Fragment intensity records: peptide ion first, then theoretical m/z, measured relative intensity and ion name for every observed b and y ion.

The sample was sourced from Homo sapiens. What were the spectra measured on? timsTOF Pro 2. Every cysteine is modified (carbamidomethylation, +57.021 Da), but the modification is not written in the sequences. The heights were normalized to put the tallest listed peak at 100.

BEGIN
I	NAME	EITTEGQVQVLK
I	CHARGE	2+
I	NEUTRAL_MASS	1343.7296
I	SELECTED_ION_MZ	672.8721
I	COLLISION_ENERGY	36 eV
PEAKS
mass:900.51, height:100, id:y8
mass:631.29, height:98, id:b6
mass:1102.61, height:97, id:y10
mass:586.39, height:83, id:y5
mass:344.18, height:79, id:b3
mass:714.45, height:76, id:y6
mass:487.32, height:63, id:y4
mass:1085.55, height:62, id:b10
mass:1001.56, height:61, id:y9
mass:986.48, height:41, id:b9
mass:771.47, height:30, id:y7
END

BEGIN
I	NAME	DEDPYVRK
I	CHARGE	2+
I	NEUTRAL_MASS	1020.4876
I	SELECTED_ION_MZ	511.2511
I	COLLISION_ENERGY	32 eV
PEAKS
mass:662.40, height:100, id:y5
mass:245.08, height:79, id:b2
mass:402.28, height:66, id:y3
mass:360.10, height:50, id:b3
mass:565.35, height:31, id:y4
mass:777.43, height:23, id:y6
END

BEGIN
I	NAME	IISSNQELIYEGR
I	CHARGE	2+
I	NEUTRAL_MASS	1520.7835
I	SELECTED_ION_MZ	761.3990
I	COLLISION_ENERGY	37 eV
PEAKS
mass:524.25, height:100, id:y4
mass:227.18, height:60, id:b2
mass:1208.59, height:60, id:y10
mass:515.28, height:57, id:b5
mass:750.41, height:57, id:y6
mass:232.14, height:56, id:y2
mass:401.24, height:56, id:b4
mass:643.34, height:50, id:b6
mass:885.47, height:45, id:b8
mass:879.46, height:44, id:y7
mass:1007.52, height:42, id:y8
mass:1121.56, height:40, id:y9
mass:637.33, height:35, id:y5
mass:361.18, height:35, id:y3
mass:772.38, height:35, id:b7
mass:1295.62, height:25, id:y11
END

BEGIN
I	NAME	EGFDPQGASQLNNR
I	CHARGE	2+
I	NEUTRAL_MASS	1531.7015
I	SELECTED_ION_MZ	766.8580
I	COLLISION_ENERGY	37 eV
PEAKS
mass:1084.55, height:100, id:y10
mass:546.22, height:99, id:b5
mass:859.44, height:79, id:y8
mass:987.50, height:69, id:y9
mass:644.35, height:65, id:y5
mass:802.42, height:62, id:y7
mass:802.34, height:57, id:b8
mass:1199.58, height:35, id:y11
mass:449.17, height:29, id:b4
mass:731.38, height:28, id:y6
END

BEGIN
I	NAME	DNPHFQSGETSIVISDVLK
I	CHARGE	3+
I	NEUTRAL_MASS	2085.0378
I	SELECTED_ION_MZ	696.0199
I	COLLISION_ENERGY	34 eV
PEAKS
mass:674.41, height:100, id:y6
mass:739.32, height:45, id:b6
mass:464.19, height:39, id:b4
mass:474.29, height:34, id:y4
mass:537.82, height:34, id:y10++
mass:1113.46, height:33, id:b10
mass:387.24, height:32, id:y7++
mass:826.35, height:32, id:b7
mass:557.23, height:31, id:b10++
mass:561.32, height:29, id:y5
mass:260.20, height:29, id:y2
mass:773.48, height:28, id:y7
mass:763.37, height:23, id:b14++
mass:600.75, height:22, id:b11++
mass:886.56, height:20, id:y8
mass:1074.64, height:20, id:y10
mass:1200.49, height:20, id:b11
mass:506.71, height:19, id:b9++
mass:973.59, height:17, id:y9
mass:1412.64, height:17, id:b13
mass:883.37, height:13, id:b8
mass:611.26, height:12, id:b5
mass:1012.41, height:5, id:b9
END

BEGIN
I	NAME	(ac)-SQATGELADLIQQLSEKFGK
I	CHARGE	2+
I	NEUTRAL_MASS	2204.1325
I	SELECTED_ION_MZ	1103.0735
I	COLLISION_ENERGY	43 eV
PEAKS
mass:1028.49, height:100, id:b10
mass:936.51, height:68, id:y8
mass:1177.66, height:64, id:y10
mass:915.41, height:58, id:b9
mass:808.46, height:55, id:y7
mass:1397.69, height:48, id:b13
mass:1269.63, height:30, id:b12
END

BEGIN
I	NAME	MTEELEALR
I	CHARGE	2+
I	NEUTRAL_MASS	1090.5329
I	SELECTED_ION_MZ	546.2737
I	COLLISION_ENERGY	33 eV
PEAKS
mass:233.10, height:100, id:b2
mass:359.24, height:100, id:y3
mass:288.20, height:88, id:y2
mass:362.14, height:84, id:b3
mass:730.41, height:80, id:y6
mass:859.45, height:79, id:y7
mass:488.28, height:75, id:y4
mass:601.37, height:66, id:y5
mass:960.50, height:54, id:y8
mass:491.18, height:26, id:b4
END

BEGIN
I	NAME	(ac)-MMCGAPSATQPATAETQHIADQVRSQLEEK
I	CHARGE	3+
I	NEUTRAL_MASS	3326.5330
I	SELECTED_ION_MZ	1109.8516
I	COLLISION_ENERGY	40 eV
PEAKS
mass:522.15, height:100, id:b4
mass:1319.66, height:100, id:y24++
mass:1368.18, height:88, id:y25++
mass:1276.14, height:81, id:y23++
mass:1240.62, height:66, id:y22++
mass:1126.07, height:64, id:y20++
mass:593.19, height:47, id:b5
END

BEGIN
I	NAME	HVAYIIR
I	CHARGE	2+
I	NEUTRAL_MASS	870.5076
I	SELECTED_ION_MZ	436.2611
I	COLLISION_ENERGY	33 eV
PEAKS
mass:635.39, height:100, id:y5
mass:734.46, height:50, id:y6
mass:237.13, height:36, id:b2
mass:401.29, height:30, id:y3
mass:308.17, height:26, id:b3
mass:564.35, height:17, id:y4
mass:288.20, height:16, id:y2
mass:584.32, height:12, id:b5
END